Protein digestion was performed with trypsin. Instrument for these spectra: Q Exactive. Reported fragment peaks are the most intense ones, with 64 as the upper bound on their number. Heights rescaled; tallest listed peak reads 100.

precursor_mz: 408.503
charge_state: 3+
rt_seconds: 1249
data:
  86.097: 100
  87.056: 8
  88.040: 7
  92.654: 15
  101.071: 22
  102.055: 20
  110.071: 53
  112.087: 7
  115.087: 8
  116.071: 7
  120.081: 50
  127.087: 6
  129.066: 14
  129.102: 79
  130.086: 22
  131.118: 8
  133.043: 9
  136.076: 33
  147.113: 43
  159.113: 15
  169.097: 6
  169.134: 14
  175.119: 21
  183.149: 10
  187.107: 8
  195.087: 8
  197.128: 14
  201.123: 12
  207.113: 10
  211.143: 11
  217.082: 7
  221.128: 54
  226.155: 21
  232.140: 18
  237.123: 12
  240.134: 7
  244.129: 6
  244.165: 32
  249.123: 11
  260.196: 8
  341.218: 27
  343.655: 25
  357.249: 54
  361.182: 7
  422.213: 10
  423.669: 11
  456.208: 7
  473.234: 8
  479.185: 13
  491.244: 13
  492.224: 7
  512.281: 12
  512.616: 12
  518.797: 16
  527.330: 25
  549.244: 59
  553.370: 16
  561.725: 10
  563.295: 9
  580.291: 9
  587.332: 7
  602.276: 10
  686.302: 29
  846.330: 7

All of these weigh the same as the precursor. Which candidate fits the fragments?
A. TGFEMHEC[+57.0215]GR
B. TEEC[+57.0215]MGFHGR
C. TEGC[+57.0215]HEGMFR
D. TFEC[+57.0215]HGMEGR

D, i.e. TFEC[+57.0215]HGMEGR. b and y ions that find a matching peak: 3 for A, 3 for B, 2 for C and 11 for D.

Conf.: confident, 99%
Annotation: imm(E) at 102.06; imm(H) at 110.07; imm(R-NH3) at 112.09; imm(F) at 120.08; imm(C(cam)) at 133.04; y1 at 175.12; a2 at 221.13; y2 at 232.14; b2 at 249.12; y6++ at 343.66; y3 at 361.18; y7++ at 423.67; y8-H2O++ at 479.19; y4 at 492.22; y5 at 549.24; y9++ at 561.73; y6 at 686.30; y7 at 846.33